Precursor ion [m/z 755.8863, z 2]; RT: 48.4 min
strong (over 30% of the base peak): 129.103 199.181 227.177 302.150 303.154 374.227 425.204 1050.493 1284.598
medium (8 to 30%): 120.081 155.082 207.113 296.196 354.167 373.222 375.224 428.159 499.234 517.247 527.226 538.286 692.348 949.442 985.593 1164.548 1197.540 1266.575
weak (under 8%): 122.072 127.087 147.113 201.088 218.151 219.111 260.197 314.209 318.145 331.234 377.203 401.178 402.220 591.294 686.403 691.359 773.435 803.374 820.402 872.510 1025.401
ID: IISFTEQTSEDLK
Match confidence: 0.99
Modifications: none | Monoisotopic mass: 1509.7563 Da | Precursor error: +1.2 ppm | Bond coverage: 10 of 12 | From protein: Carboxyl-terminal protease (BruAb1_1816, Q57B53) | Protein positions: 205-217 | Observed mass: 1509.758 Da | Stretches of unproven order: S9-E10
Ion assignments:
* 147.113 = y1 +K
* 260.197 = y2 +L
* 375.224 = y3 +D
* 591.294 = y5 +SE
* 692.348 = y6 +T
* 820.402 = y7 +Q
* 949.442 = y8 +E
* 1050.493 = y9 +T
* 1197.540 = y10 +F
* 1284.598 = y11 +S
* 227.177 = b2 +II
* 314.209 = b3 +S
* 691.359 = b6 +FTE
* 129.103 = y1-H2O
* 803.374 = y7-NH3
* 517.247 = y9-NH3(2+)
* 1266.575 = y11-H2O
* 296.196 = b3-H2O
* 199.181 = a2
* 120.081 = imm(F)

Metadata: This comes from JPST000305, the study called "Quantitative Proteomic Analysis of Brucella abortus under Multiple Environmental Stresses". This sample is of Brucella abortus origin. Sample conditions: strain: 104-M; material: cells. Proteins were subjected to digestion with trypsin. Spectra from Q Exactive.